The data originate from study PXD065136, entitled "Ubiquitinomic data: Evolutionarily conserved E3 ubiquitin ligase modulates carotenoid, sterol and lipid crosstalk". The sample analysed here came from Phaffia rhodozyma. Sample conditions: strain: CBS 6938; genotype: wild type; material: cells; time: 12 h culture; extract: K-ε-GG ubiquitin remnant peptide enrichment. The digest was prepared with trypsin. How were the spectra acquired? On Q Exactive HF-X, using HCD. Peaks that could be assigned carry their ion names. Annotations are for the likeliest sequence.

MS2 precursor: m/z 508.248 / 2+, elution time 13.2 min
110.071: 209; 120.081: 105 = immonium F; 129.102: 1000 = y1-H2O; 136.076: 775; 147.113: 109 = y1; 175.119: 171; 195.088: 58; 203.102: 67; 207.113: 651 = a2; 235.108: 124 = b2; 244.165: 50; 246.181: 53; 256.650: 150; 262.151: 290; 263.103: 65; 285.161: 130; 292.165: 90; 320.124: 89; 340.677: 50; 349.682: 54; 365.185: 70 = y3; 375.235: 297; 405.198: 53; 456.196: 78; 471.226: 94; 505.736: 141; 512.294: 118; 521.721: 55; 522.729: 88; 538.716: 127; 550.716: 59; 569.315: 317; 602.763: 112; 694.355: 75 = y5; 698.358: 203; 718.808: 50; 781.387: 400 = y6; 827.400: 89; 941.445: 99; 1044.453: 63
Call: SFSSK(+114.04)SMK
Assignment confidence: confident
Close rivals: nothing close
Mods: a diglycine remnant of ubiquitin on K5
Formula: C42H70N12O15S
Monoisotopic mass: 1014.4804 Da
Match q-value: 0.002
Source protein: Oxysterol-binding protein (A0A0F7SJ57)
Residues: 177-184
Organism: Phaffia rhodozyma
Residues the ladder does not order: S1-F2, S4-K5, S6-M7